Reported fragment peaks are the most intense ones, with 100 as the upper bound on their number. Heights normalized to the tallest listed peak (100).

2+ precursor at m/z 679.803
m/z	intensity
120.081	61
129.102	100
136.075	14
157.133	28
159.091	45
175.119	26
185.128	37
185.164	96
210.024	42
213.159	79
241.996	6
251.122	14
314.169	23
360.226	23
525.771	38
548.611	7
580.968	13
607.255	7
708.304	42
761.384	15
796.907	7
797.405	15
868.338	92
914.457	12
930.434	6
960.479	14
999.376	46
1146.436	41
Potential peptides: {"VLFMC(+57.02)TANSC(+57.02)R": "very high"}
Mods: carbamidomethylation on C5 and carbamidomethylation on C10
Backbone bonds with an ion: 6 of 10
Order taken from the database: V1-L2, A7-C10
Peak identities: 120.081 [imm(F)], 175.119 [y1], 185.164 [a2], 213.159 [b2], 360.226 [b3], 607.255 [y5], 708.304 [y6], 868.338 [y7], 999.376 [y8], 1146.436 [y9]

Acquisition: Species of origin: Pseudomonas putida KT2440. Recorded for this sample: strain: PaW85 (KT2440 isogenic); material: whole cells; genotype: wild type; medium: M9 glucose + casamino acids; time: mid-log phase. The protein sample was treated with trypsin for digestion. Run on LTQ Orbitrap XL.